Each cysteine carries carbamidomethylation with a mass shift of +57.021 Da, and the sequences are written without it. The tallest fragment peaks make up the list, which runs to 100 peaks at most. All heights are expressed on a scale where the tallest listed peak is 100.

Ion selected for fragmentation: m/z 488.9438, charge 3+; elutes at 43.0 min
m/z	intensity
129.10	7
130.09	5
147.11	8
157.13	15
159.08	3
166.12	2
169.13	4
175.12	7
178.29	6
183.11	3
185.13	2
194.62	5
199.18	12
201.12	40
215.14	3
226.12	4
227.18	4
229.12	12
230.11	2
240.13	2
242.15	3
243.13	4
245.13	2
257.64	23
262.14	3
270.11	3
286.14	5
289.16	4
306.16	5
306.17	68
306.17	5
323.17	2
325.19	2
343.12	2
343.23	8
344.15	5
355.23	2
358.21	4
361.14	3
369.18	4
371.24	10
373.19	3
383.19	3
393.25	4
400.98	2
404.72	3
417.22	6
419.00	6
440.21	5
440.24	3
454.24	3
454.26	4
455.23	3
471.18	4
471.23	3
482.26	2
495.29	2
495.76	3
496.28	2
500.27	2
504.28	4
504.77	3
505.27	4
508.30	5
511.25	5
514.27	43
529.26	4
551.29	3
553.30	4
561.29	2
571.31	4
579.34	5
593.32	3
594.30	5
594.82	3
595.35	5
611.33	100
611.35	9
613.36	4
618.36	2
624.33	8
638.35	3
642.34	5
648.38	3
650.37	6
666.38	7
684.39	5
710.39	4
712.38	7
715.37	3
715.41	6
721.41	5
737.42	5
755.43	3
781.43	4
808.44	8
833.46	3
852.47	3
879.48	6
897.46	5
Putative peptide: LIEGTVAAVPPQGGR 0.99
Modified residues: none
Elemental formula: C64H109N19O20
Mass error: -0.0 ppm
Share of listed intensity explained: 54%
Bonds covered: 9 of 14
Measured neutral mass: 1463.810 Da
Fragment ions:
175.12,y1
289.16,y3
417.22,y4
514.27,y5
257.64,y5^2+
611.33,y6
306.17,y6^2+
710.39,y7
781.43,y8
852.47,y9
227.18,b2
613.36,b6
684.39,b7
755.43,b8
594.30,y6-17
496.28,b5-18
595.35,b6-18
666.38,b7-18
737.42,b8-18
199.18,a2
159.08,internal-GT
183.11,internal-TV-18
201.12,internal-TV
215.14,internal-IE-28
226.12,internal-PQ
242.15,internal-VAA
243.13,internal-IE
323.17,internal-PPQ

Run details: Source organism: Escherichia coli. Recorded for this sample: run type: fraction series; strain: K12; material: affinity pull-down eluate from cell lysate; genotype: SPA-tagged nusG; treatment: anti-FLAG pull-down, bait NusG; extract: sulfo-SDA crosslinked tryptic peptides, peptide size exclusion fraction; fraction: SEC fraction 10. Protein digestion was performed with trypsin. Data acquired on Orbitrap Fusion Lumos.